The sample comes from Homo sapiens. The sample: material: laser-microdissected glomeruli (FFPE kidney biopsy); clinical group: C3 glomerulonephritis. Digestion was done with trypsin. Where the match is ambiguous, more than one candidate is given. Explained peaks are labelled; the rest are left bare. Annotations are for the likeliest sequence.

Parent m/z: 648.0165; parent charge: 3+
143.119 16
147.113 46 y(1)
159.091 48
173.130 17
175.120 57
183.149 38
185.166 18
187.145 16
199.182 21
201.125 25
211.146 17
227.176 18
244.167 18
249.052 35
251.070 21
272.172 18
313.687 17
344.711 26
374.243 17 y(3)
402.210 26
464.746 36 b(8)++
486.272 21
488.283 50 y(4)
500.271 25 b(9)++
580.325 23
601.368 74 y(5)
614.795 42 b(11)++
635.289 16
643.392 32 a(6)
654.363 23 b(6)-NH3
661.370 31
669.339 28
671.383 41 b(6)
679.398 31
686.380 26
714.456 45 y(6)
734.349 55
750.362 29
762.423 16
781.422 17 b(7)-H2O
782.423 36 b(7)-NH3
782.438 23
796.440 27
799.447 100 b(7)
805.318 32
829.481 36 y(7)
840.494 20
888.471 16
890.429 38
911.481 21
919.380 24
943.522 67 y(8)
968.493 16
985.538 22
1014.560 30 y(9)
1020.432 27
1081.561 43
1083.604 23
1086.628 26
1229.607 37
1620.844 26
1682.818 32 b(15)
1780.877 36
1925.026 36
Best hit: KGRDTLQEANDILNNLK 0.99
Formula: C81H140N26O29
Mass error: -0.1 ppm
Matched intensity: 38%